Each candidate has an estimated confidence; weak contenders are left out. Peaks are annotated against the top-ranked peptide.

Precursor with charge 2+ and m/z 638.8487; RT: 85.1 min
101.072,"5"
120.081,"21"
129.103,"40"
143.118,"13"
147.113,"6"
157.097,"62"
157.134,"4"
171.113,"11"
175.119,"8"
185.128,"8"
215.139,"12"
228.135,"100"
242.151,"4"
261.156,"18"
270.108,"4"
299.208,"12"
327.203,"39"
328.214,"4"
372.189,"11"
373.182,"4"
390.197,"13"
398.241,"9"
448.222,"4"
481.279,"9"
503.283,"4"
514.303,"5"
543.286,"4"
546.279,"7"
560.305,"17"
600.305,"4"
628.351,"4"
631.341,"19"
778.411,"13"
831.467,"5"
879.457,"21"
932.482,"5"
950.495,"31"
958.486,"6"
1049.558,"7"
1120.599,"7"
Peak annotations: imm(F) at 120.081; a1 at 129.103; internal AV-28 at 143.118; y1 at 147.113; b1 at 157.097; internal AV at 171.113; b2 at 228.135; internal AVA at 242.151; y2 at 261.156; a3 at 299.208; b3 at 327.203; y3-18 at 372.189; y3 at 390.197; b4 at 398.241; b5-18 at 481.279; y4 at 503.283; y5 at 560.305; b6-18 at 628.351; y6 at 631.341; y7 at 778.411; y8 at 879.457; y9-18 at 932.482; y9 at 950.495; y10 at 1049.558; y11 at 1120.599
Hits: {"(carb)-LAVATFAGIENK": 0.99}
PTMs: carbamylation on the N-terminus
Chemical formula: C57H93N15O18
Calculated monoisotopic mass: 1275.6823 Da
Precursor mass error: +0.4 ppm
Explained intensity: 85%
Bond coverage: 11 of 11
Source protein: Electrogenic aspartate/glutamate antiporter SLC25A13, mitochondrial (SLC25A13, Q9UJS0)
Taxon: Homo sapiens
Precursor neutral mass: 1275.683 Da
Order taken from the database: none

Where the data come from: The specimen is from Homo sapiens. Experimental condition: material: liver tissue; method: LC-MS/MS, Q Exactive HF. Protease for the digest: trypsin. The peptide ions were fragmented by HCD.